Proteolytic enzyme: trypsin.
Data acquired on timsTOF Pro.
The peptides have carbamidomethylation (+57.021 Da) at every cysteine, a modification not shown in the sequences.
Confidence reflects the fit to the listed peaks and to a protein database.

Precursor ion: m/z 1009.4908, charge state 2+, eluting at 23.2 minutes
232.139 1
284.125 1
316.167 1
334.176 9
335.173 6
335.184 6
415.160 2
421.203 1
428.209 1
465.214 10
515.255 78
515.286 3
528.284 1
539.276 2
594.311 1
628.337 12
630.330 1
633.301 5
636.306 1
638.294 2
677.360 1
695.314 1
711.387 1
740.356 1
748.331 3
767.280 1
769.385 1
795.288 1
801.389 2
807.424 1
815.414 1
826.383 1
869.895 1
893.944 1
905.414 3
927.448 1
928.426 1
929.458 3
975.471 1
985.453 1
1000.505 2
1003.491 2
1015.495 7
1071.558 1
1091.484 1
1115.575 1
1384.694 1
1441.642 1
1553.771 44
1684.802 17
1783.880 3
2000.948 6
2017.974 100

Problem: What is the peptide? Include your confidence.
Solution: SFVMPADGVVSNWIPADGR, probability 99%

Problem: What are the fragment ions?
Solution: 232.139 (y2), 284.125 (internal PAD), 316.167 (b3-H2O), 334.176 (b3), 415.160 (internal MPAD), 465.214 (b4), 515.255 (y5), 628.337 (y6), 633.301 (b6), 748.331 (b7), 1003.491 (b10), 1015.495 (y9), 1553.771 (y15), 1684.802 (y16), 1783.880 (y17), 2017.974 (p)

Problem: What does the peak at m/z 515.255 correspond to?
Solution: m/z 515.255 = y5; the last 5 residues (PADGR), charge 1+.